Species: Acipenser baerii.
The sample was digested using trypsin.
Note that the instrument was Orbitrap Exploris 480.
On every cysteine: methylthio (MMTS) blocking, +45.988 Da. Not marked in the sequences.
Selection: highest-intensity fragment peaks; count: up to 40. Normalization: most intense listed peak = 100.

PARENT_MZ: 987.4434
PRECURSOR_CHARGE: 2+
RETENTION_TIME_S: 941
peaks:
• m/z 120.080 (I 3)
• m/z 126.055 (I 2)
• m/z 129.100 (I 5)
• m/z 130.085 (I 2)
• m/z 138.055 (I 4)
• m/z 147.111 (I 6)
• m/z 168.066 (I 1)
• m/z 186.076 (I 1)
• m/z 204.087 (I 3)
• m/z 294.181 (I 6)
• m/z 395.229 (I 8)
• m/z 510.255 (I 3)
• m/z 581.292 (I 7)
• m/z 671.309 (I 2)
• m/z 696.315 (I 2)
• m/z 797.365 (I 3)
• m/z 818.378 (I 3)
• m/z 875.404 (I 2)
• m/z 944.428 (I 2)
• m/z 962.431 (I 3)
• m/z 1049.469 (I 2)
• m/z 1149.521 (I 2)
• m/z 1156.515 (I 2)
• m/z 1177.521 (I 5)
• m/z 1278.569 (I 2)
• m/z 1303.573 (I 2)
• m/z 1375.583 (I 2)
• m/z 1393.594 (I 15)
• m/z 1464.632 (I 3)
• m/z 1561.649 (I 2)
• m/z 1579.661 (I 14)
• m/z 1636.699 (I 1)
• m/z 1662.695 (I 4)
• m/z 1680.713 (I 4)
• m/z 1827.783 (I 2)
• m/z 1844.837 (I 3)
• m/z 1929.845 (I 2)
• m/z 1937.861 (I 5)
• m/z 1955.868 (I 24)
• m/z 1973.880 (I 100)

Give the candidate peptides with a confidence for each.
{"EQQREFGSSQTDADTFK": "near certain, 99%"}

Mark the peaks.
imm. F (120.080); y1-NH3 (130.085); y1 (147.111); y2 (294.181); y3 (395.229); y4 (510.255); y5 (581.292); b5 (671.309); y6 (696.315); y7 (797.365); b6 (818.378); b7 (875.404); b8-H2O (944.428); b8 (962.431); b9 (1049.469); a10 (1149.521); y11 (1156.515); b10 (1177.521); b11 (1278.569); y12 (1303.573); b12-H2O (1375.583); b12 (1393.594); b13 (1464.632); b14-H2O (1561.649); b14 (1579.661); b15-H2O (1662.695); b15 (1680.713); b16 (1827.783); y16 (1844.837); p (1973.880)

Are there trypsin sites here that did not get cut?
1; cleavage was missed after R4.